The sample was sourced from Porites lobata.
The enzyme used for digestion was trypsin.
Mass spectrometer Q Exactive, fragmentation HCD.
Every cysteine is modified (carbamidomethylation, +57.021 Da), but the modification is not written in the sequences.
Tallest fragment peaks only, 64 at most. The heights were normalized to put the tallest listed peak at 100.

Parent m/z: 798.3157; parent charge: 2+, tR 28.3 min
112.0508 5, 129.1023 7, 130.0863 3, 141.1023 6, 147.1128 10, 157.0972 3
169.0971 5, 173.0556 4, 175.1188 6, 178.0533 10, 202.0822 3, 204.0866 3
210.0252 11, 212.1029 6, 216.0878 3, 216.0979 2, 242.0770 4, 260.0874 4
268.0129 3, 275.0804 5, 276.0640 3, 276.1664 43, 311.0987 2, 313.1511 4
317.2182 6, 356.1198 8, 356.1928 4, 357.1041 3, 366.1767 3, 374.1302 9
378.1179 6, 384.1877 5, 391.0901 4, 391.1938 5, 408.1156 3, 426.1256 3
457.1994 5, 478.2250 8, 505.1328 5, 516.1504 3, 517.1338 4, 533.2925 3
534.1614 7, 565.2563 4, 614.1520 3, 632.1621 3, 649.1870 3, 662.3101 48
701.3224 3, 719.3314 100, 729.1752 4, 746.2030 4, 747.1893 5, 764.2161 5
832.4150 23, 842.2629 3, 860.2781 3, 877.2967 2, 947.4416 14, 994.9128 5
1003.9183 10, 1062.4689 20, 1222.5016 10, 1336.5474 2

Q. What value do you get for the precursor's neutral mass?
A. Multiplying (m/z − 1.00728) by 2 gives a neutral mass of 1594.617 Da.

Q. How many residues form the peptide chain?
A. Residues: 15.

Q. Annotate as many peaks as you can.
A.
ion	m/z
y1	175.1188
y2	276.1664
y3	391.1938
y4	478.2250
y5	565.2563
y6	662.3101
y7	719.3314
y8	832.4150
y9	947.4416
y10	1062.4689
y11	1222.5016
y12	1336.5474
b2	173.0556
b3	260.0874
b4	374.1302
b5	534.1614
b6	649.1870
b7	764.2161
b8	877.2967
y7-H2O	701.3224
b3-H2O	242.0770
b4-H2O	356.1198
b4-NH3	357.1041
b5-H2O	516.1504
b5-NH3	517.1338
b6-NH3	632.1621
b7-H2O	746.2030
b7-NH3	747.1893
b8-NH3	860.2781
SN internal	202.0822
NC internal	275.0804
CD internal	276.0640
CDD internal	391.0901
NCDD internal	505.1328

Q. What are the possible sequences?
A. DGSNCDDLGPSSDTR
Confidence: 99%

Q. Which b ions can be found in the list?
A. b2, b3, b4, b5, b6, b7 and b8.